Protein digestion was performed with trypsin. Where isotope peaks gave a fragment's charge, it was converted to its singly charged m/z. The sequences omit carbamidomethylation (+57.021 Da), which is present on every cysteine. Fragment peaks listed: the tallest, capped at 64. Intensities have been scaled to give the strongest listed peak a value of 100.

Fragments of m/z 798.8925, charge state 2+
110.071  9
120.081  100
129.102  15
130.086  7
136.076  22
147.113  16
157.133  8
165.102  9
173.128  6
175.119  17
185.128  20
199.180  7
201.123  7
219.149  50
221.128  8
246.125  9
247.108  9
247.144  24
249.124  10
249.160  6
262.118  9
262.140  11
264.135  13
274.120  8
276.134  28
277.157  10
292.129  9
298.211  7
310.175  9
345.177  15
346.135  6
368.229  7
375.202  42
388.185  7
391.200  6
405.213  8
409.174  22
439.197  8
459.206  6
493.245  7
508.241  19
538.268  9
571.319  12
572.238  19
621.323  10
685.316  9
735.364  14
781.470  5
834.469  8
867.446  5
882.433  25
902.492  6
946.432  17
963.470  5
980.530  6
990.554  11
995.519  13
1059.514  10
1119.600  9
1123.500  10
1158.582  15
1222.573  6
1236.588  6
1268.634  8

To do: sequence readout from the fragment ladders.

Taking the precursor at m/z 798.8925 with its charge of 2+, we get a neutral mass of 1595.770 Da.

From the C-terminus, the y series, with water plus one proton (19.018) as its origin:
y1 147.113: +128.095 = K
y2 262.140: +115.027 = D
y3 409.174: +147.034 = M(+15.99)
y4 572.238: +163.064 = Y
y5 685.316: +113.078 = L/I
y7 946.432: +261.116 = maybe F + N; order not shown
y8 1059.514: +113.082 = L/I
y9 1222.573: +163.059 = Y
MH+ exceeds the last y ion by 374.20, corresponding to a gap (residues unknown)

b ladder, starting at 1.007 for a proton, read from the N-terminus:
b2 247.144: +246.137 = maybe F + V; order not shown
b3 375.202: +128.058 = Q
b4 538.268: +163.066 = Y

Partial sequence: {246.137}QYL{261.116}LYM[Oxidation]DK. L is written for L/I.

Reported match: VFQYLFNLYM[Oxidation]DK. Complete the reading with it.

246.137 = VF (calculated 246.137)
261.116 = FN (calculated 261.111)
The peptide's calculated mass is 1595.769 Da.

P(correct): 0.99
Annotated peaks:
m/z 120.08: imm. F
m/z 219.15: a2
m/z 375.20: b3
m/z 276.13: internal-FQ
m/z 882.43: y7-CH4SO
m/z 247.14: b2
m/z 409.17: y3
m/z 136.08: imm. Y
m/z 572.24: y4
m/z 508.24: y4-CH4SO
m/z 946.43: y7
m/z 147.11: y1
m/z 129.10: y1-H2O
m/z 1158.58: y9-CH4SO
m/z 345.18: y3-CH4SO
m/z 735.36: y6-CH4SO
m/z 264.14: internal-QY-CO
m/z 995.52: y8-CH4SO
m/z 262.14: y2
m/z 1059.51: y8
m/z 621.32: y5-CH4SO
m/z 292.13: internal-QY
m/z 262.12: internal-FN
m/z 685.32: y5
m/z 538.27: b4
m/z 439.20: internal-FQY
m/z 405.21: internal-QYL
m/z 130.09: y1-NH3
m/z 1222.57: y9
m/z 391.20: internal-NLY